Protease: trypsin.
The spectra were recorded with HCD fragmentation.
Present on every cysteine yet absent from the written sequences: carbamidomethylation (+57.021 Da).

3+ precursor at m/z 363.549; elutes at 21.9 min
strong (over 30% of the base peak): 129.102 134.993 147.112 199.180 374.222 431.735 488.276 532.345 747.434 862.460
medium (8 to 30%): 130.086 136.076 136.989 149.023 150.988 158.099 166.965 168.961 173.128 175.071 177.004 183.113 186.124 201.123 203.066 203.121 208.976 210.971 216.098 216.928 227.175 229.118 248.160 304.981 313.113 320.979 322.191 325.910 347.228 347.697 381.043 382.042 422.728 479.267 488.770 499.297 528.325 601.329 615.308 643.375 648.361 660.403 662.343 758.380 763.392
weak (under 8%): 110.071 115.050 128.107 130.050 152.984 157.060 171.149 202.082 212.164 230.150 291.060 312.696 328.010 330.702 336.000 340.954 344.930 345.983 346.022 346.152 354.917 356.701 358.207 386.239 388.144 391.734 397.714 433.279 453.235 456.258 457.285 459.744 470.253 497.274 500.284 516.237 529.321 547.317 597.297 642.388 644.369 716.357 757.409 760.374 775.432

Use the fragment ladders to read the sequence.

The precursor m/z of 363.549 at charge 3+ translates to a neutral mass of 1087.625 Da.

The y-ion series, read from the C-terminus, with a start of 19.018 (water plus a proton):
y1 147.112: +128.094 = K
y2 248.160: +101.048 = T
y3 347.228: +99.068 = V
y5 532.345: +185.117 = a gap, perhaps G + K
y6 660.403: +128.058 = Q
y7 747.434: +87.031 = S
y8 862.460: +115.026 = D
Delta mass, final y ion to intact peptide (MH+): 226.17 = perhaps L/I + L/I

Reading, N- to C-terminus: [226.17]DSQ[185.117]VTK (unresolved stretches are given as masses).

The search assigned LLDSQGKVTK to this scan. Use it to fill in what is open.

226.17 = LL (calculated 226.168)
185.117 = GK (calculated 185.116)
Total: 1087.624 Da calculated, 1087.625 Da from the precursor.

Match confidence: high
Peak assignments: 129.102 y(1)-H2O | 130.086 y(1)-NH3 | 147.112 y(1) | 173.128 VT-CO internal | 175.071 DS-CO internal | 183.113 VT-H2O internal | 186.124 GK internal | 199.180 a(2) | 201.123 VT internal | 203.066 DS internal | 216.098 SQ internal | 227.175 b(2) | 229.118 LD internal | 230.150 y(2)-H2O | 248.160 y(2) | 322.191 y(6)-NH3++ | 330.702 y(6)++ | 347.228 y(3) | 374.222 y(7)++ | 386.239 GKVT internal | 388.144 DSQG internal | 422.728 y(8)-H2O++ | 431.735 y(8)++ | 479.267 y(9)-H2O++ | 488.276 y(9)++ | 532.345 y(5) | 642.388 y(6)-H2O | 643.375 y(6)-NH3 | 660.403 y(6) | 747.434 y(7) | 862.460 y(8)